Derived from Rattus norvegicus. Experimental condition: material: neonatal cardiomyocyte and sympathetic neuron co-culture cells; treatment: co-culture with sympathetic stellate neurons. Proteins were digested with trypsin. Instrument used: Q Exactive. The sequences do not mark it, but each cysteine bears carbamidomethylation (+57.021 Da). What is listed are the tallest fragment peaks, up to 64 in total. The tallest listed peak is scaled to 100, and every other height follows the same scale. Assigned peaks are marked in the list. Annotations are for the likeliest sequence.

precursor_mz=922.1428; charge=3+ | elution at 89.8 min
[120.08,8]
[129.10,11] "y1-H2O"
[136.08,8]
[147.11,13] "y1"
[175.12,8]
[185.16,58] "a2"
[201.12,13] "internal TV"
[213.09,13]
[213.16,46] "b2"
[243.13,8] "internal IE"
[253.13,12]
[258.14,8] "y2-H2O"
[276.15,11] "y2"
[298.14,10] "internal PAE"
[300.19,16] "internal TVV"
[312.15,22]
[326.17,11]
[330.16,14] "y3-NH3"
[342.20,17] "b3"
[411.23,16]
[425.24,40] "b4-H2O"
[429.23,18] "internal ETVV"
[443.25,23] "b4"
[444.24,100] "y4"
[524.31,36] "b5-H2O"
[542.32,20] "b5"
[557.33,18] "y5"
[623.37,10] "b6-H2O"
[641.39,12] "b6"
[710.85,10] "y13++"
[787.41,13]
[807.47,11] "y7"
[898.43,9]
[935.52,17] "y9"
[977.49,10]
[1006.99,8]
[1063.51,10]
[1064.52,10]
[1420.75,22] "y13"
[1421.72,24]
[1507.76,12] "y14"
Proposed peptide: VIETVVISETGESPECVGAHLLPAEK
How sure: almost certain
Close rivals: nothing close
Mods: only the fixed ones | Monoisotopic mass: 2763.4001 Da | Explained intensity: 76% | Cleavages seen: 13 of 25 | Protein: A-kinase anchor protein 12 (Akap12, Q5QD51) | Residues: 1385-1410 | Measured neutral mass: 2763.407 Da